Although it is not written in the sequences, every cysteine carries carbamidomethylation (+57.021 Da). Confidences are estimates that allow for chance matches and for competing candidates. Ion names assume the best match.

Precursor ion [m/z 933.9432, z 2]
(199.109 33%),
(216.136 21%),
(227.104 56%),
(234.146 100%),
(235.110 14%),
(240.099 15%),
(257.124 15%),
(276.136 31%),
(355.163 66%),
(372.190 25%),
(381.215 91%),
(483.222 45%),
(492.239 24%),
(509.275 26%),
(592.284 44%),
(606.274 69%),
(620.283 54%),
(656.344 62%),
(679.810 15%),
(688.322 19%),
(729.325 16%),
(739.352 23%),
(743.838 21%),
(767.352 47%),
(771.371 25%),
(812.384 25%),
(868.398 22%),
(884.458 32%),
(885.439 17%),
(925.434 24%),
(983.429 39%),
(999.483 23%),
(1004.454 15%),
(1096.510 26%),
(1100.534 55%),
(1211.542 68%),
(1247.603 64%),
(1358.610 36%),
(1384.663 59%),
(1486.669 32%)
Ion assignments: [(234.146, "y2 +SK"), (381.215, "y3 +F"), (509.275, "y4 +Q"), (656.344, "y5 +F"), (771.371, "y6 +D"), (884.458, "y7 +L"), (999.483, "y8 +D"), (1100.534, "y9 +T"), (1247.603, "y10 +F"), (1384.663, "y11 +H"), (227.104, "b2 +PE"), (355.163, "b3 +Q"), (483.222, "b4 +Q"), (620.283, "b5 +H"), (767.352, "b6 +F"), (868.398, "b7 +T"), (983.429, "b8 +D"), (1096.510, "b9 +L"), (1211.542, "b10 +D"), (606.274, "b10^2"), (1358.610, "b11 +F"), (679.810, "b11^2"), (1486.669, "b12 +Q"), (743.838, "b12^2"), (216.136, "y2-H2O"), (812.384, "y13-NH3^2"), (199.109, "a2"), (592.284, "a5"), (739.352, "a6"), (925.434, "p-NH3^2"), (235.110, "int FS"), (257.124, "int QQ"), (276.136, "int FQ")]
Top candidate: PEQQHFTDLDFQFSK
Posterior probability: 99%
Runners-up: none
Modified residues: none | Elemental formula: C85H119N21O27 | Calculated monoisotopic mass: 1865.8584 Da | Protein: Egg-specific protein (693022, Q17219) | Location: 527-541 | Organism: Bombyx mori | Neutral mass: 1865.872 Da | Termini: one end was not made by the enzyme

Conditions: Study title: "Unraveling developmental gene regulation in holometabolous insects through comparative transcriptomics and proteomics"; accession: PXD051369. Taxon: Bombyx mori. Sample conditions: material: whole animal; time: egg, freshly laid (white); stage: egg. The peptides come from proteins digested with trypsin. Fragment spectra were generated by HCD and measured on Orbitrap Exploris 480.